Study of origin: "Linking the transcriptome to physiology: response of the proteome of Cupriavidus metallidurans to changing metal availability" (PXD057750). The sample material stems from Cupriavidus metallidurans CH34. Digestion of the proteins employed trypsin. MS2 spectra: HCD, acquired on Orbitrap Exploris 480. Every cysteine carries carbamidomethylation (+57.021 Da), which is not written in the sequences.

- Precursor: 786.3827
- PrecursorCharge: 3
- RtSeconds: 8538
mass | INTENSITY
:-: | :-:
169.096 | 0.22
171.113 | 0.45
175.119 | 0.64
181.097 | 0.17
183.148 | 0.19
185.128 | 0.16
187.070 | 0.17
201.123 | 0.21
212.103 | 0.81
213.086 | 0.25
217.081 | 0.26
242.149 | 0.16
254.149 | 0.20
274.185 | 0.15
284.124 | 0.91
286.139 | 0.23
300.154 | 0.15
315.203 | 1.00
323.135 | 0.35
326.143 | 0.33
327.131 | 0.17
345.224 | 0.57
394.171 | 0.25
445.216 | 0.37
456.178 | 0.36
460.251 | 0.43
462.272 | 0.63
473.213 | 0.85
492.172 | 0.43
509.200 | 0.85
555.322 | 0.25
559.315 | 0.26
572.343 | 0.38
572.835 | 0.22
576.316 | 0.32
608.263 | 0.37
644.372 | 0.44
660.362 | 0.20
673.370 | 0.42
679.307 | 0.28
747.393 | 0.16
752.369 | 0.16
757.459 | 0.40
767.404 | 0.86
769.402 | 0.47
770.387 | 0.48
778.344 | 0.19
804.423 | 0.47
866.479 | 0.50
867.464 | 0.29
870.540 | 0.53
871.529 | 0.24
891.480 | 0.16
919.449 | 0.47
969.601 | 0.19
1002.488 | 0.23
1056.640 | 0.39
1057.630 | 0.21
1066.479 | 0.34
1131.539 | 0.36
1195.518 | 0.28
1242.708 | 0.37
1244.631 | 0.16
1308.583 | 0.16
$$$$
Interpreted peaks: 175.119: y1, 274.185: y2, 345.224: y3, 460.251: y4, 559.315: y5, 660.362: y6, 747.393: y7, 804.423: y8, 919.449: y9, 1066.479: y10, 1195.518: y11, 323.135: b3, 394.171: b4, 509.200: b5, 608.263: b6, 679.307: b7, 1002.488: y10-CH4SO, 492.172: b5-NH3, 284.124: int. PAD, 286.139: int. ADV
Best match: (pyro)-QNPADVAVLSALEM(ox)DGSTVDAVR
Confidence: very strong, 99%
Modifications: cyclisation to pyroglutamate on the N-terminus and oxidation on M14; Elemental formula: C98H161N27O38S; Calculated mass: 2356.1217 Da; Error: +2.0 ppm; Bond coverage: 16 of 22; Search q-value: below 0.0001; Source protein: Elongation factor Ts (tsf, Q1LNF7); Residues: 103-125; Residues whose order the peaks leave open: Q1-P3, V8-L12